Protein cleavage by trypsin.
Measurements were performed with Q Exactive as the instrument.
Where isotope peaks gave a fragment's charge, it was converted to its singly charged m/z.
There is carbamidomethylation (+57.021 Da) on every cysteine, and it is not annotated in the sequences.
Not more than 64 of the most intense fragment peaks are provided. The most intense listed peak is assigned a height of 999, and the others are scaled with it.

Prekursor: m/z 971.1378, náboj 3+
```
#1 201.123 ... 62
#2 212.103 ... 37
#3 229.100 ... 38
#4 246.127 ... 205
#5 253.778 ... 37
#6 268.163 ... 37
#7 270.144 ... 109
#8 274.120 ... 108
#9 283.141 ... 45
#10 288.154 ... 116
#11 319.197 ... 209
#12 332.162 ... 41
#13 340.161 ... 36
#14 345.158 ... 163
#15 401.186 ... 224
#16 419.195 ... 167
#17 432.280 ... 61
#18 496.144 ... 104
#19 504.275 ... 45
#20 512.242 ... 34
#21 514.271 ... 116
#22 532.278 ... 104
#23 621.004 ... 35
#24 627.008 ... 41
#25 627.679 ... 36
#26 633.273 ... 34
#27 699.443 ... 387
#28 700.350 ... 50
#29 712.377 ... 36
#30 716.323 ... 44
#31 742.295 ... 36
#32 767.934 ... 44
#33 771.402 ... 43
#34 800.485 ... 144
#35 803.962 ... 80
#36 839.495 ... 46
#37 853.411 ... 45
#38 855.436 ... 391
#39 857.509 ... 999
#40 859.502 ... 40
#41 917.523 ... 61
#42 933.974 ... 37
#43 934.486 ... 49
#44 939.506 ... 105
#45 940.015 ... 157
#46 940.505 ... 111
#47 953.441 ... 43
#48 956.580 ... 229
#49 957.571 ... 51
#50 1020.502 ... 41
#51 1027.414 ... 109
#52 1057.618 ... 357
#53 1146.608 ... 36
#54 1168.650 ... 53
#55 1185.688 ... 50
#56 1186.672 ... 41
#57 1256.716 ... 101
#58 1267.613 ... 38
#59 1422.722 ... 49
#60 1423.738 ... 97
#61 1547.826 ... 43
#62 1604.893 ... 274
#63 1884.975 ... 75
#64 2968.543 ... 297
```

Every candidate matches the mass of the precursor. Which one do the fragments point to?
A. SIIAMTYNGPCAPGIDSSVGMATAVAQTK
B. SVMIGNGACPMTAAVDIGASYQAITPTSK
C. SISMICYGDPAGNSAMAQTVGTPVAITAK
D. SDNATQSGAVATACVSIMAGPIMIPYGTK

The answer is C, SISMICYGDPAGNSAMAQTVGTPVAITAK. Matched b and y fragment ions: 1 for A, 0 for B, 15 for C and 0 for D.

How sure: 99%
Fragment assignments:
- 319.197: y3
- 432.280: y4
- 699.443: y7
- 800.485: y8
- 857.509: y9
- 956.580: y10
- 1057.618: y11
- 1185.688: y12
- 1256.716: y13
- 1884.975: y20
- 201.123: b2
- 288.154: b3
- 419.195: b4
- 532.278: b5
- 1027.414: b9
- 839.495: y9-H2O
- 1168.650: y12-NH3
- 934.486: y20-NH3++
- 1020.502: y22-NH3++
- 270.144: b3-H2O
- 401.186: b4-H2O
- 514.271: b5-H2O
- 246.127: int. IC-CO
- 268.163: int. PVA
- 274.120: int. IC
- 332.162: int. ISM
- 340.161: int. PAGN
- 496.144: int. CYGD